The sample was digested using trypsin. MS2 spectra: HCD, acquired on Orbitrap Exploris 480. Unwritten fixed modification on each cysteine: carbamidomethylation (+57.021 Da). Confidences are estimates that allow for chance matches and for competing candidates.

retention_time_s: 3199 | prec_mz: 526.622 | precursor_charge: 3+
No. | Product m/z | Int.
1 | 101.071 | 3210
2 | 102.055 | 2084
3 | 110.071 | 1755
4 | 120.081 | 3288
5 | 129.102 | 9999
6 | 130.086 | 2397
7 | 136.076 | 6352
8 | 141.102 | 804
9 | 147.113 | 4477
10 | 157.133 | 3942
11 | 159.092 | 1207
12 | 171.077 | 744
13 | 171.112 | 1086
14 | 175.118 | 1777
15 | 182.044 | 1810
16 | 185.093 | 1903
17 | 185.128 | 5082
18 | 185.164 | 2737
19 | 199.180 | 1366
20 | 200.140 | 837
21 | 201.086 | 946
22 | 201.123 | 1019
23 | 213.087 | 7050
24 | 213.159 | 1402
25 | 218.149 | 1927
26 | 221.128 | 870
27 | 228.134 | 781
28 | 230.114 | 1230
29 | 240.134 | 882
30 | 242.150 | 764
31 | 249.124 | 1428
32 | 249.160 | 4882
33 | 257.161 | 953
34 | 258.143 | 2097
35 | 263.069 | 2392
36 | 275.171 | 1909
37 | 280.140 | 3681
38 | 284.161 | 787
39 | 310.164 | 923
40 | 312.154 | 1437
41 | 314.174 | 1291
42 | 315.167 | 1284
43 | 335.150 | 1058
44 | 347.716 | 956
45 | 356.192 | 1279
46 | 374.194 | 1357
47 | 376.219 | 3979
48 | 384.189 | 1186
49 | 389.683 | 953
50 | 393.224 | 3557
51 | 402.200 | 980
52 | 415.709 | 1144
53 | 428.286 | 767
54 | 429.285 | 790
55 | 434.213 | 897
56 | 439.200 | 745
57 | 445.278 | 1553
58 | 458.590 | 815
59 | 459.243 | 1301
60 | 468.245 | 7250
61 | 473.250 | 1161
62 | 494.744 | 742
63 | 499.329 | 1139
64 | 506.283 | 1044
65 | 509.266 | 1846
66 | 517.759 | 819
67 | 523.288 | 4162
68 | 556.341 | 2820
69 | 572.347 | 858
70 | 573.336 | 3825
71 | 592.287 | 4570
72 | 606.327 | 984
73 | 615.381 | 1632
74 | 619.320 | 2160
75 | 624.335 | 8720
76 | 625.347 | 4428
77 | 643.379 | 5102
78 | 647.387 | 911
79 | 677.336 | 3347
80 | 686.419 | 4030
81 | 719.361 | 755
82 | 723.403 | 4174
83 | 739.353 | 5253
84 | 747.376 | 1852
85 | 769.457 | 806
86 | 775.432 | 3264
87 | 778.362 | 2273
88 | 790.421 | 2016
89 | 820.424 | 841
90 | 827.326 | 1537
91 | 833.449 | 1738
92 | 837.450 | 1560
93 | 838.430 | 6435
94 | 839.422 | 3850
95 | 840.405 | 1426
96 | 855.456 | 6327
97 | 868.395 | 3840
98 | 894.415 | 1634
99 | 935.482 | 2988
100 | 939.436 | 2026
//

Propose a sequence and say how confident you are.
1. KISVAGSPDVTFTQK - 99%

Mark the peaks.
101.07 Q immonium, 120.08 F immonium, 129.10 y1-H2O, 130.09 y1-NH3, 147.11 y1, 228.13 int VAG, 257.16 y2-H2O, 258.14 y2-NH3, 275.17 y2, 312.15 int PDV, 315.17 int SVAG, 376.22 y3, 428.29 b4, 459.24 y8-H2O++, 468.25 y8++, 499.33 b5, 523.29 y4, 556.34 b6, 606.33 y5-H2O, 615.38 a7, 624.34 y5, 643.38 b7, 723.40 y6, 820.42 y7-H2O, 837.45 b9-H2O, 838.43 y7, 855.46 b9, 935.48 y8
Looks chimeric with: AAHLPEQM(ox)IQNIAK, 3+, precursor 527.28. Ions: 218.15 y2, 280.14 b3, 393.22 b4, 445.28 y4, 573.34 y5, 619.32 b6, 686.42 y6, 747.38 b7, 833.45 y7, 894.42 b8